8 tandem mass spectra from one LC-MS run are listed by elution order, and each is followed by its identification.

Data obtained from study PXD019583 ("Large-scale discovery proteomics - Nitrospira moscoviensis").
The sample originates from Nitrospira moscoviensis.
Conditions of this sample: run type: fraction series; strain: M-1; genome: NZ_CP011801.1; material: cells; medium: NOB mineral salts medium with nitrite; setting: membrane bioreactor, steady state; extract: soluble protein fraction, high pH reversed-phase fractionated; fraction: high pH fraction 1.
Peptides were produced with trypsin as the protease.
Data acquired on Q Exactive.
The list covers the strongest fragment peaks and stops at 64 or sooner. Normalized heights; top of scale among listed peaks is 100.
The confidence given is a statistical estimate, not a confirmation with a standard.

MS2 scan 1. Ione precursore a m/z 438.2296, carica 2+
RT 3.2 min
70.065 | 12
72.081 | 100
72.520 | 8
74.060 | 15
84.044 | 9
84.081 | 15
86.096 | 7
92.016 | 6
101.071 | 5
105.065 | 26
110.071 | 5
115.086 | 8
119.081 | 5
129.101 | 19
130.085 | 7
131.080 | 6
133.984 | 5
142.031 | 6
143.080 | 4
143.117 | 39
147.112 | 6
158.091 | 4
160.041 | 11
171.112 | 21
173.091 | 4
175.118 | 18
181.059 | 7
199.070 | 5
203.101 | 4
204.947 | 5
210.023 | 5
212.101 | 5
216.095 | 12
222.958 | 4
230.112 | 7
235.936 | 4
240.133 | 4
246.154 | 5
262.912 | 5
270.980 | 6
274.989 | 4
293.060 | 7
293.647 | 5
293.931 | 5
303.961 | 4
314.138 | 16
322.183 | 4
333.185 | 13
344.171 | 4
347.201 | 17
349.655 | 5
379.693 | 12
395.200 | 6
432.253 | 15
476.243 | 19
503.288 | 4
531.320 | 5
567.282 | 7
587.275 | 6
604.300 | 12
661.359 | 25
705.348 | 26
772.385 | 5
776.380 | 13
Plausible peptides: {"VATQETRA": "high, 99%"}
Precursor error: -7.1 ppm; Share of listed intensity explained: 46%; Bonds covered: 6 of 7; Residues whose order the peaks leave open: R7-A8
Ion assignments:
y2 246.154
y3 347.201
y4 476.243
y5 604.300
y6 705.348
y7 776.380
b2 171.112
y4-NH3++ 230.112
y5-NH3 587.275
y5-H2O++ 293.647
y6-H2O++ 344.171
y7-H2O++ 379.693
a2 143.117
int. AT 173.091
imm. V 72.081
imm. T 74.060
imm. E-H2O 84.044
imm. Q 101.071
Probably co-isolated: SQGTAVSAR/2 at m/z 438.73, with y1 175.118, b2 216.095, y3 333.185, y4 432.253, y5 503.288, y7 661.359

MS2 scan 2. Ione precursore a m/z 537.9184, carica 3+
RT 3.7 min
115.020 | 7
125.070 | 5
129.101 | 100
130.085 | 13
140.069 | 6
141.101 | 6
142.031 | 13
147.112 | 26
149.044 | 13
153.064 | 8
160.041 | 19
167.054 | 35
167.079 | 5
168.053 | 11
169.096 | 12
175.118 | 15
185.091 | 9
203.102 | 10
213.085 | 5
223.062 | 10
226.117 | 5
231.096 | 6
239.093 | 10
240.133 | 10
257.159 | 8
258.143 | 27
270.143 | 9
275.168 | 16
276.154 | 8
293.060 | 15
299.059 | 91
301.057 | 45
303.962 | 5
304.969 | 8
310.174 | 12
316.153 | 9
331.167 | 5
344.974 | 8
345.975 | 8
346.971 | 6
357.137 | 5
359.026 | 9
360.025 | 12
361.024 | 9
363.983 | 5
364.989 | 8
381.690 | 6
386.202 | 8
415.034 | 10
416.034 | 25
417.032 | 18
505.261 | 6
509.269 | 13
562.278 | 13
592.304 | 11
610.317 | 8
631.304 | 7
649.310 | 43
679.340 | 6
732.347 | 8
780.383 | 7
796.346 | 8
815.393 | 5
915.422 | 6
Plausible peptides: {"ETKPATSTM[Oxidation]SGTEQK": "high, 99%"}
Precursor error: -7.7 ppm; Share of listed intensity explained: 38%; Bonds covered: 7 of 14; Residues whose order the peaks leave open: E1-T2, K3-T8, T12-E13
Ion assignments:
y1 147.112
y2 275.168
y4 505.261
y5 562.278
y6 649.310
y7 796.346
b2 231.096
y1-H2O 129.101
y1-NH3 130.085
y2-H2O 257.159
y2-NH3 258.143
y3-H2O 386.202
y6-H2O 631.304
y6-H2O++ 316.153
y7-CH4SO 732.347
b2-H2O 213.085
b5-H2O 509.269
b6-H2O 610.317
a2 203.102
int. PAT 270.143

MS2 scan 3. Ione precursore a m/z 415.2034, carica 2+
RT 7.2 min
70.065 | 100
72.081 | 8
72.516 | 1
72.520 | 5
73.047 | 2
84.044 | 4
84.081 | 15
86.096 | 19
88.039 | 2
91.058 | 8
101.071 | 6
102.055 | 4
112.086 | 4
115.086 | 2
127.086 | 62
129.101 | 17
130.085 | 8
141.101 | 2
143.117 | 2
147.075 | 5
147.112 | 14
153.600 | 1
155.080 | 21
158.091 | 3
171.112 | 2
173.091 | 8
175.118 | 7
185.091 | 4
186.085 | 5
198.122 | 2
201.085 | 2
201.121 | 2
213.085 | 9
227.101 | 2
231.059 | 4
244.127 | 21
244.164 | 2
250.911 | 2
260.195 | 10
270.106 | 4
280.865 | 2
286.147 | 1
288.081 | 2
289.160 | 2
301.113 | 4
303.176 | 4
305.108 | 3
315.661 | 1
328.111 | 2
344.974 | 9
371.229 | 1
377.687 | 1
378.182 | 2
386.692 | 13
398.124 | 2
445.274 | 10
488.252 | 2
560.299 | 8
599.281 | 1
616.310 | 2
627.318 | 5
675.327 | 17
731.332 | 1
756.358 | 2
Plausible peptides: {"GPDDGQLK": "high, 99%"}
Precursor error: -6.6 ppm; Share of listed intensity explained: 74%; Bonds covered: 6 of 7; Residues whose order the peaks leave open: G5-Q6
Ion assignments:
y1 147.112
y2 260.195
y4 445.274
y5 560.299
y6 675.327
y7++ 386.692
b2 155.080
b3 270.106
y1-H2O 129.101
y1-NH3 130.085
y3-NH3 371.229
y7-H2O++ 377.687
y7-NH3++ 378.182
a2 127.086
int. GQ-CO 158.091
int. PD-CO 185.091
int. GQ 186.085
int. PD 213.085
int. DD 231.059
int. DDG 288.081
int. DGQ 301.113
int. PDD 328.111
imm. P 70.065
imm. Q-NH3 84.044
imm. K-NH3 84.081
imm. L/I 86.096
imm. D 88.039
imm. Q 101.071

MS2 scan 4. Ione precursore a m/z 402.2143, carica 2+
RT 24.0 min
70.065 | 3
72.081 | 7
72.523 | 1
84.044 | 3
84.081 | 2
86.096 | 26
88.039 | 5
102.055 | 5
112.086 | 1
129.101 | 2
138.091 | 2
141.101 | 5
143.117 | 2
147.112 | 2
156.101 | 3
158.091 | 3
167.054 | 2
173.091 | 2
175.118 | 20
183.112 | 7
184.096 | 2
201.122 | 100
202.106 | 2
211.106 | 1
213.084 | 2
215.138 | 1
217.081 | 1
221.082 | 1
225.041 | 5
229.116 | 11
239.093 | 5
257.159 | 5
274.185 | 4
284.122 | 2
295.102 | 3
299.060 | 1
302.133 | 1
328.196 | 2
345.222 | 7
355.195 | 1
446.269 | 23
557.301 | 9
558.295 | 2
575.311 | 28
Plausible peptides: {"DLETAVR": "fairly high, 95%"}
Precursor error: -5.5 ppm; Share of listed intensity explained: 82%; Bonds covered: 5 of 6; Residues whose order the peaks leave open: D1-L2
Ion assignments:
y1 175.118
y2 274.185
y3 345.222
y4 446.269
y5 575.311
b2 229.116
y1-NH3 158.091
y2-NH3 257.159
y3-NH3 328.196
y5-H2O 557.301
b2-H2O 211.106
a1 88.039
a2 201.122
int. TA 173.091
int. ETA-H2O 284.122
int. ETA 302.133
imm. V 72.081
imm. E-H2O 84.044
imm. L/I 86.096
imm. E 102.055
imm. R-NH3 112.086

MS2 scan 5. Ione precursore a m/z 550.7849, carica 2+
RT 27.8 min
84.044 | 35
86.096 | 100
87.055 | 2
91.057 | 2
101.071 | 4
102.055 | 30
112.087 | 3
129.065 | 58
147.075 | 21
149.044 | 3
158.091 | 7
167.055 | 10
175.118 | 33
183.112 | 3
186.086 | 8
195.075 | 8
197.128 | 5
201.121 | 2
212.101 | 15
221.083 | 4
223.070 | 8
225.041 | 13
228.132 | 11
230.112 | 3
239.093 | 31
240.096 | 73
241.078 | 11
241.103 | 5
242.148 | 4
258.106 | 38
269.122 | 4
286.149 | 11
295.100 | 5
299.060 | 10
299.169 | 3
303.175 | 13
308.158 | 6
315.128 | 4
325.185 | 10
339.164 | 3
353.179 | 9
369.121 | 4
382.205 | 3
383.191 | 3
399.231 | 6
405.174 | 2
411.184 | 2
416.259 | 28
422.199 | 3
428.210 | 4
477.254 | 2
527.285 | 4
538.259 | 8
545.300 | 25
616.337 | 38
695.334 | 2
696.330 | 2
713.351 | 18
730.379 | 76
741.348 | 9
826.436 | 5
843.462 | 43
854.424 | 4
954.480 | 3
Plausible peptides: {"EQINAELQR": "high, 99%"}
Precursor error: -6.3 ppm; Share of listed intensity explained: 71%; Bonds covered: 7 of 8; Residues whose order the peaks leave open: E1-Q2
Ion assignments:
y1 175.118
y2 303.175
y3 416.259
y4 545.300
y5 616.337
y6 730.379
y7 843.462
b2 258.106
y1-NH3 158.091
y2-NH3 286.149
y3-NH3 399.231
y4-H2O 527.285
y6-NH3 713.351
y7-NH3 826.436
y8-H2O++ 477.254
b2-H2O 240.096
b2-NH3 241.078
b3-H2O 353.179
b5-H2O 538.259
a1 102.055
a2 230.112
int. NA 186.086
int. IN 228.132
int. QI 242.148
int. INA 299.169
int. NAE 315.128
int. INAE 428.210
imm. E-H2O 84.044
imm. L/I 86.096
imm. N 87.055
imm. Q 101.071
imm. R-NH3 112.087

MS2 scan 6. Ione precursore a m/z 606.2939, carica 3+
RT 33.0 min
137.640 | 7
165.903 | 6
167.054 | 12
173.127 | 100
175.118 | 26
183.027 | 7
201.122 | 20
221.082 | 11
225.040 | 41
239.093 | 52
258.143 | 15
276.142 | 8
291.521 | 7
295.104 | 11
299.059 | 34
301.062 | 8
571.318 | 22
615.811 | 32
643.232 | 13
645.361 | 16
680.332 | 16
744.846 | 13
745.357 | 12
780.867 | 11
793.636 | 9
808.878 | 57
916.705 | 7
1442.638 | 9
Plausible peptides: {"SLGAEEGAGREDGSLAAAR": "fairly high, 90%"}
Precursor error: -6.2 ppm; Share of listed intensity explained: 54%; Bonds covered: 7 of 18; Residues whose order the peaks leave open: S1-L2, G7-D12, G13-A18
Ion assignments:
y1 175.118
y7 645.361
y13++ 615.811
y14++ 680.332
y15++ 744.846
y17++ 808.878
b2 201.122
b3 258.143
y6-NH3 571.318
a2 173.127

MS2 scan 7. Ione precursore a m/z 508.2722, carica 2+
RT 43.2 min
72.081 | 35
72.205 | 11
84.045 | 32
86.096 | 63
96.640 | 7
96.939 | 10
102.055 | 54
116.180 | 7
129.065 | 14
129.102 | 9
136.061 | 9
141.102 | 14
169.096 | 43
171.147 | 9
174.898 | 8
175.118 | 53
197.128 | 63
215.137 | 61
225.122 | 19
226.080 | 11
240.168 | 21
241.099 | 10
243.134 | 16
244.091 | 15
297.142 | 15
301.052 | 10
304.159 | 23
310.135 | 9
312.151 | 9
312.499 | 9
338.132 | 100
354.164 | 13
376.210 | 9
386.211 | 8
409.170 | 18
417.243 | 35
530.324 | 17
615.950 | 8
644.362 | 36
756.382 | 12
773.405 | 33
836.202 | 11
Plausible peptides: {"ELENIIER": "fairly high, 95%"}
Precursor error: -4.7 ppm; Share of listed intensity explained: 51%; Bonds covered: 6 of 7; Residues whose order the peaks leave open: E1-L2
Ion assignments:
y1 175.118
y2 304.159
y3 417.243
y4 530.324
y5 644.362
y6 773.405
b2 243.134
y6-NH3 756.382
b2-H2O 225.122
b3-H2O 354.164
a1 102.055
a2 215.137
int. EN-H2O 226.080
int. EN 244.091
imm. E-H2O 84.045
imm. L/I 86.096

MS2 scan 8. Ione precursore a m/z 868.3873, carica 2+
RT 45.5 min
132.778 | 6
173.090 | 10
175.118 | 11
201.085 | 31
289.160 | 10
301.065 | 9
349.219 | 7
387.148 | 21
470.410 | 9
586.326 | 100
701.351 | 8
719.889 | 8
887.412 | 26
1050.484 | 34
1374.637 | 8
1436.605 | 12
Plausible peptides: {"AEVGDDVYGEDPTVNR": "high, 99%"}
Precursor error: -5.5 ppm; Share of listed intensity explained: 85%; Bonds covered: 8 of 15; Residues whose order the peaks leave open: A1-E2, G4-V7, G9-E10, P12-V14
Ion assignments:
y1 175.118
y2 289.160
y5 586.326
y6 701.351
y8 887.412
y9 1050.484
y13 1436.605
b2 201.085
a2 173.090
int. VGDD 387.148